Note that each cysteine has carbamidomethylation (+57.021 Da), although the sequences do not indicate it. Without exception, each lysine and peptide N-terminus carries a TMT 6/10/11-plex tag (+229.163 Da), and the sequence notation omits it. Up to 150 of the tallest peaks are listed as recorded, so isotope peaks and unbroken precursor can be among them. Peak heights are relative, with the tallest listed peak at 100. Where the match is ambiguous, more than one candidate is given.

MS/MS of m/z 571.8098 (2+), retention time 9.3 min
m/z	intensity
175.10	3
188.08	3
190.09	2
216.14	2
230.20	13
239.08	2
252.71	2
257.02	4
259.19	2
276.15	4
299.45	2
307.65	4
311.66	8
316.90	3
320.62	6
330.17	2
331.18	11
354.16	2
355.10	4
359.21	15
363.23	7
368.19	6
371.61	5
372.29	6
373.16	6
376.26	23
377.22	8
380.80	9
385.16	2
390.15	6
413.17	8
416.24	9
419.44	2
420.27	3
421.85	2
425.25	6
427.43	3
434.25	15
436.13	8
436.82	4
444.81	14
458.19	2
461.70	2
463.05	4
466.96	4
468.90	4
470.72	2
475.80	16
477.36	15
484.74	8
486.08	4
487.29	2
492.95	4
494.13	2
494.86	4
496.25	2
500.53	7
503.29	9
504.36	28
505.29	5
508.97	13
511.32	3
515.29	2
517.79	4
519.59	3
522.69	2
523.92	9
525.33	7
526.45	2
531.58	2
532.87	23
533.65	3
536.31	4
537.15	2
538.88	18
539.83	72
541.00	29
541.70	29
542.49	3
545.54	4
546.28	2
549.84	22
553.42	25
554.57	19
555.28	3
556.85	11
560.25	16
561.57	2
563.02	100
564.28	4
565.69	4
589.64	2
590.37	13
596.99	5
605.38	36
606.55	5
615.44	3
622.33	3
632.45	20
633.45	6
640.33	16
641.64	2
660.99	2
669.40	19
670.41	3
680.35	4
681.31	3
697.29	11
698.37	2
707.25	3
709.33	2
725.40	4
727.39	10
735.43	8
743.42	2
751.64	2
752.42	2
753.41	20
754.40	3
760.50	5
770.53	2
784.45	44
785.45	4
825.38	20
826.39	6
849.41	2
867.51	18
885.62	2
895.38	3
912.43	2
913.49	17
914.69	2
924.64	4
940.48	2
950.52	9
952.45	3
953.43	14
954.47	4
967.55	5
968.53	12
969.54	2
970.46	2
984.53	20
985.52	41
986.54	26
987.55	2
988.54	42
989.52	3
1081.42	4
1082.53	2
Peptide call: EGHSINTR
ID confidence: 99%
Alternative assignments: none found
Mods: only the fixed ones | Formula: C44[13C]4H80N15[15N]O16 | Precursor mass error: +0.7 ppm | Matched intensity: 26% | Bond coverage: 7 of 7 | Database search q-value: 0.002 | Precursor neutral mass: 1141.605 Da | Order taken from the database: none
Peak identities: 175.10 (y(1)), 276.15 (y(2)), 331.18 (a(1)), 359.21 (b(1)), 390.15 (y(3)), 416.24 (b(2)), 503.29 (y(4)), 525.33 (a(3)), 553.42 (b(3)), 563.02 (precursor-H2O^2), 590.37 (y(5)), 622.33 (b(4)-H2O), 640.33 (b(4)), 727.39 (y(6)), 735.43 (b(5)-H2O), 753.41 (b(5)), 754.40 (b(5) 13C), 784.45 (y(7)), 785.45 (y(7) 13C), 867.51 (b(6)), 950.52 (b(7)-H2O), 968.53 (b(7)), 969.54 (b(7) 13C)

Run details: Sample species: Homo sapiens. Sample details: fraction: 5. Enzyme: trypsin. The instrument in this experiment was Orbitrap Fusion Lumos; ions were fragmented by CID. Low-resolution MS/MS; allow 0.5 m/z on fragment masses.